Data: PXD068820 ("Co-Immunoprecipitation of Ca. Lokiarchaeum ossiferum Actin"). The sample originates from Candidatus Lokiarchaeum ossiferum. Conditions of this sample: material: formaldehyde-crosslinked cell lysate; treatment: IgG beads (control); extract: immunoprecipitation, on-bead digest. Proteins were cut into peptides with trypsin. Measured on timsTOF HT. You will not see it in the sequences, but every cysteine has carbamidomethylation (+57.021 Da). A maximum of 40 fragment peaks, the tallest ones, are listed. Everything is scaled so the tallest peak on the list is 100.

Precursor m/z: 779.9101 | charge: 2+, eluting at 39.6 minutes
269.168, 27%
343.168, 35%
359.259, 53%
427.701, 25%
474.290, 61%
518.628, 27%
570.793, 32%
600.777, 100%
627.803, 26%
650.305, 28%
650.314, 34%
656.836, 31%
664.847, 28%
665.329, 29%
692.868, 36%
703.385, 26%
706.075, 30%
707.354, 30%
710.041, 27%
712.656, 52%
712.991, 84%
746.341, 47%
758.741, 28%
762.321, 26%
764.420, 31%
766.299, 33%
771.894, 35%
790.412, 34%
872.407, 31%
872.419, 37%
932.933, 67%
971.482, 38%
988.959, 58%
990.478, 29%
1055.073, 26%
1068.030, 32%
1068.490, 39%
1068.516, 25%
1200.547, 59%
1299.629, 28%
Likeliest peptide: RADEAETVVNDVIK, high
Modified residues: none
Formula: C65H111N19O25
Intensity explained: 33%
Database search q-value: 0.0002
Organism: Candidatus Lokiarchaeum
Residues the ladder does not order: R1-D3, E4-V8, I13-K14
Annotation: 343.17: b3; 359.26: y3; 427.70: b8-H2O++; 474.29: y4; 600.78: b11++; 650.31: b12++; 872.41: b8; 971.48: b9; 1068.49: b10-NH3; 1200.55: b11; 1299.63: b12